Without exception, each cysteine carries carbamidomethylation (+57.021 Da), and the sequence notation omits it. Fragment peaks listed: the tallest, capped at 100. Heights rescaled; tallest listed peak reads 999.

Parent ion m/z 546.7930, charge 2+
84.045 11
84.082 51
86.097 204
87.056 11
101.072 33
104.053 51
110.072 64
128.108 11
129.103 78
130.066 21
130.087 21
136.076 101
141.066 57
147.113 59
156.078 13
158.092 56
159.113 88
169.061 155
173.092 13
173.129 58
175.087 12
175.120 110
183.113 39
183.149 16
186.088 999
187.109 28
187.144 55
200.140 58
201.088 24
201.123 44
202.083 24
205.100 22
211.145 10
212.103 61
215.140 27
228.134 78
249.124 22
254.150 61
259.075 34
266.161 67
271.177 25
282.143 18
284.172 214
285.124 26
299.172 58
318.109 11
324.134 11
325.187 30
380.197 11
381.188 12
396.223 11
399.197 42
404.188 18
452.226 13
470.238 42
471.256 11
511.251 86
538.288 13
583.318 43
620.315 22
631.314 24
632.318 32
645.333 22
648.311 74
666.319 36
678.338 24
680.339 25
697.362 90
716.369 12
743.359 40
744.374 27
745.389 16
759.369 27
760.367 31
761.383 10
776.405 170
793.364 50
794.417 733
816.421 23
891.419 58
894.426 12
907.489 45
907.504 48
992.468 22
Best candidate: ANLPNLADHK
Confidence in the match: high, 99%
Elemental formula: C47H77N15O15; Calculated monoisotopic mass: 1091.5724 Da; Precursor mass error: -0.8 ppm; Matched intensity: 70%; Species: Sordaria macrospora
Fragment ions: 84.082 is K-17 immonium, 86.097 is L/I immonium, 87.056 is N immonium, 110.072 is H immonium, 129.103 is y1-18, 130.087 is y1-17, 147.113 is y1, 158.092 is a2, 169.061 is b2-17, 183.149 is internal-LP-28, 186.088 is b2, 200.140 is internal-NL-28, 211.145 is internal-LP, 212.103 is internal-PN, 228.134 is internal-NL, 266.161 is y2-18, 271.177 is a3, 282.143 is b3-17, 284.172 is y2, 299.172 is b3, 325.187 is internal-NLP, 381.188 is y3-18, 396.223 is b4, 399.197 is y3, 452.226 is y4-18, 470.238 is y4, 511.251 is internal-PNLAD, 538.288 is prec-17^2+, 583.318 is y5, 648.311 is internal-PNLADH, 680.339 is y6-17, 697.362 is y6, 776.405 is y7-18, 794.417 is y7, 907.504 is y8

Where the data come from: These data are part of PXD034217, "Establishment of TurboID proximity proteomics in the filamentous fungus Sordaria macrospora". The sample comes from Sordaria macrospora. Conditions of this sample: material: mycelium; medium: Sordaria Westergaard's medium with 50 nM biotin and 40 mg/L arginine; time: 4 days growth; treatment: biotin boost 10 µM, 30 min; extract: biotin affinity purification (Strep-Tactin). The digestion used trypsin. Acquisition instrument: Q Exactive HF. Fragments with a clear isotope pattern were recalculated as singly charged ions.